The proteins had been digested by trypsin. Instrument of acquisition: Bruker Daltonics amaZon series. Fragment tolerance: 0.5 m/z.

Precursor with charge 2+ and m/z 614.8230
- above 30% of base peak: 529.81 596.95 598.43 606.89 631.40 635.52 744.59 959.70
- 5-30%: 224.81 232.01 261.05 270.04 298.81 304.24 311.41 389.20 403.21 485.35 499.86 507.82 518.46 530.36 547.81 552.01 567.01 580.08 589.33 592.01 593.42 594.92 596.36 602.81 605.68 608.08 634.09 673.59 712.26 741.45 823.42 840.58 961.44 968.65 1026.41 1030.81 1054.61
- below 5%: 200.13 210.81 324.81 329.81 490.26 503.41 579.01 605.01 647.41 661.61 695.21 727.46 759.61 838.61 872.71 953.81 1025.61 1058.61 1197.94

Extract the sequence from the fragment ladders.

Precursor m/z 614.8230, charge 2+, neutral mass 1227.631 Da.

The y ladder begins at 19.018 (water plus a proton) and is read from the C-terminus:
y? 261.05: +242.03 = possibly E + L/I, or K/Q + N (order not shown)
y? 389.20: +128.15 = K/Q
y? 631.40: +242.20 = possibly E + L/I, or K/Q + N (order not shown)
y? 744.59: +113.19 = L/I
y? 872.71: +128.12 = K/Q
y? 959.70: +86.99 = S
y? 1058.61: +98.91 = V
Whole peptide (MH+) minus the last y ion: 170.03 = possibly A + V, or G + L/I (order not shown)

In the b series, reading runs from the N-terminus and begins at a proton (1.007):
b? 270.04: +269.03 = possibly L/I + R (order not shown)
b? 485.35: +215.31 = possibly K/Q + S, or N + T (order not shown)
b? 598.43: +113.08 = L/I
b? 712.26: +113.83 = N
b? 840.58: +128.32 = K/Q
b? 968.65: +128.07 = K/Q
b? 1025.61: +56.96 = G
Interval from the last b ion to the full peptide (MH+ less H2O): 185.02 = possibly A + N, or G + K/Q (order not shown)

That gives <170.03>VS(K/Q)LN(K/Q)(K/Q)G<185.02>; these steps do not settle the rest. Each L may be isoleucine.

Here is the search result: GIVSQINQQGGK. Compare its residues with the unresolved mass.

GI weighs 170.106, for the gap of 170.03.
GK weighs 185.116, for the gap of 185.02.
Calculated mass 1227.657 Da; observed 1227.631 Da.

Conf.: 99%
What each peak is: {"261.05": "y3", "389.20": "y4", "631.40": "y6", "744.59": "y7", "872.71": "y8", "959.70": "y9", "1058.61": "y10", "529.81": "y10 2+", "270.04": "b3", "485.35": "b5", "598.43": "b6", "712.26": "b7", "840.58": "b8", "968.65": "b9", "1025.61": "b10", "727.46": "y7-NH3", "823.42": "b8-NH3", "1054.61": "a11", "605.68": "precursor-H2O 2+"}